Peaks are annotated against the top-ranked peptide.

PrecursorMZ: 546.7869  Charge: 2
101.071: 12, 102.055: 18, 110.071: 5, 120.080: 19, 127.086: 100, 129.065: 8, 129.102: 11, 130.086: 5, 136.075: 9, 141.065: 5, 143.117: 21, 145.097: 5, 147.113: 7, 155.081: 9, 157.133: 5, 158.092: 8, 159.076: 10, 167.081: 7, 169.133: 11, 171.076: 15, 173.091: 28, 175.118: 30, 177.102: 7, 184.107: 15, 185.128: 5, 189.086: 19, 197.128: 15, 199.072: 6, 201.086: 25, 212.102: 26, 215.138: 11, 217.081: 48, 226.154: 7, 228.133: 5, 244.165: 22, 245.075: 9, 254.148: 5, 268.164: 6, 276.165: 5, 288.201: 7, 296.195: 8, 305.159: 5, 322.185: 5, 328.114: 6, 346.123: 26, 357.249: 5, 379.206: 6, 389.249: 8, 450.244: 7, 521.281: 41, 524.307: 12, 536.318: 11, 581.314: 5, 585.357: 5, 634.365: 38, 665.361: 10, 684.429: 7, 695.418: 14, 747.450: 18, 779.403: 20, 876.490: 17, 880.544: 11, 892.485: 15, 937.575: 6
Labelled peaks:
Q immonium 101.071
E immonium 102.055
F immonium 120.080
y1-NH3+ 158.092
y1+ 175.118
a2+ 189.086
b2-H2O+ 199.072
b2+ 217.081
y2-NH3+ 305.159
y2+ 322.185
b3-H2O+ 328.114
b3+ 346.123
y3+ 450.244
y4+ 521.281
y5+ 634.365
y6+ 747.450
y7+ 876.490
Assignment: TDELIAQFR
Certainty: 99%
Mods: none
Monoisotopic mass: 1091.5611 Da
Share of listed intensity explained: 36%
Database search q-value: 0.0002
Observed mass: 1091.559 Da

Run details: Proteins were digested with trypsin. Fragmentation was carried out by HCD, with Q Exactive HF as the instrument.